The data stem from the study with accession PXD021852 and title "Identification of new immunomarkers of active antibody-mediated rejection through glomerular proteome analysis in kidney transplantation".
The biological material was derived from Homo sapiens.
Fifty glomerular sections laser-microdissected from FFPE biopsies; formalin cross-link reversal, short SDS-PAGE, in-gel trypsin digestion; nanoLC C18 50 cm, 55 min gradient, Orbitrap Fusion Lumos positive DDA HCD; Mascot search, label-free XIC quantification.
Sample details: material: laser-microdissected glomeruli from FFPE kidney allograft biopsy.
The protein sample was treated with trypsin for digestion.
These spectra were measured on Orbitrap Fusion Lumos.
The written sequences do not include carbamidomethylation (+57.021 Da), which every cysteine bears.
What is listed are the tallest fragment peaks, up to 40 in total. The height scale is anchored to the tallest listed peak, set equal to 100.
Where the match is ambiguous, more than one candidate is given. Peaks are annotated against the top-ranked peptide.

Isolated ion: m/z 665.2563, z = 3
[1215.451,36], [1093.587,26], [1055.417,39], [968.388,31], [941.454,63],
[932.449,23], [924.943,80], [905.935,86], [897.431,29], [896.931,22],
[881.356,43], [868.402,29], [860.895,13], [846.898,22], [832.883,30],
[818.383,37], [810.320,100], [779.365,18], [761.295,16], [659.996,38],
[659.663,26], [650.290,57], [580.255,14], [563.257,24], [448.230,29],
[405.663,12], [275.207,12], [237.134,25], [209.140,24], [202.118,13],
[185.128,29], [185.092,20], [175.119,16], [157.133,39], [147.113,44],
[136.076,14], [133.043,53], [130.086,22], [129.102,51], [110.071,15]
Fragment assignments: 175.119 = y1; 448.230 = y3; 563.257 = y4; 650.290 = y5; 810.320 = y6; 405.663 = y6²⁺; 881.356 = y7; 968.388 = y8; 1055.417 = y9; 1215.451 = y10; 185.092 = b2; 761.295 = b7-H2O; 133.043 = immonium C(cam)
Ranking:
* (+42.01)-AACTM(+15.99)SVCSSACSDSWR	confident
Monoisotopic mass: 1992.7434 Da
Error: +1.8 ppm
Intensity explained: 36%
Cleavages seen: 10 of 16
Neutral mass: 1992.747 Da